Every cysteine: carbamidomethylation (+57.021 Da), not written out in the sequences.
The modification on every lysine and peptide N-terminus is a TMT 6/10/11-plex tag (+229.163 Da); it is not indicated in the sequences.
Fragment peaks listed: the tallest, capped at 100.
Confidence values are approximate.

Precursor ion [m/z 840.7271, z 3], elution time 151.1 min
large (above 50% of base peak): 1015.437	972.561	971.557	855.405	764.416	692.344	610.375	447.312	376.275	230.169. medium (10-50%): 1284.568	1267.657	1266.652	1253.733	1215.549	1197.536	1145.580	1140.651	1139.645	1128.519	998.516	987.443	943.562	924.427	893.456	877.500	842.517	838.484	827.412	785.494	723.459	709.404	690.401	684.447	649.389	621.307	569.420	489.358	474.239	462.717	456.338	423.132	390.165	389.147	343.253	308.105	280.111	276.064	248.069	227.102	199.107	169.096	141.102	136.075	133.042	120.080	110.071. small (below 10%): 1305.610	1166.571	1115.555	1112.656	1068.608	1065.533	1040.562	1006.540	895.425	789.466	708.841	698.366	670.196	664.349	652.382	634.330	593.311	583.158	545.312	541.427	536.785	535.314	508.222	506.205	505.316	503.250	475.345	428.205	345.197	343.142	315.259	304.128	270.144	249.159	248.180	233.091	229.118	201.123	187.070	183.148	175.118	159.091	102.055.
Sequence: DEFAYCLSCFCDLYAK, 99%
Molecular formula: C107[13C]8H168N22[15N]2O33S3
Residues whose order the peaks leave open: none
Ions assigned: 102.06 = Imm-E | 120.08 = Imm-F | 133.04 = Imm-C(cam) | 136.08 = Imm-Y | 230.17 = cleaved tag | 345.20 = b1 | 376.28 = y1 | 389.15 = internal-CDL | 423.13 = internal-FCD | 447.31 = y2 | 474.24 = b2 | 508.22 = internal-AYCL | 593.31 = a3 | 610.38 = y3 | 621.31 = b3 | 664.35 = a4 | 692.34 = b4 | 723.46 = y4 | 827.41 = a5 | 838.48 = y5 | 855.41 = b5 | 987.44 = a6 | 998.52 = y6 | 1015.44 = b6 | 1128.52 = b7 | 1145.58 = y7 | 1197.54 = b8-H2O | 1215.55 = b8 | 1305.61 = y8

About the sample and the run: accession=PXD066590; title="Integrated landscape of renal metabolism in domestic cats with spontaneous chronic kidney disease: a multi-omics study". The origin of the sample is Felis catus. Sample details: material: kidney cortex. Digestion protease: trypsin. Data were collected on Orbitrap Fusion Lumos.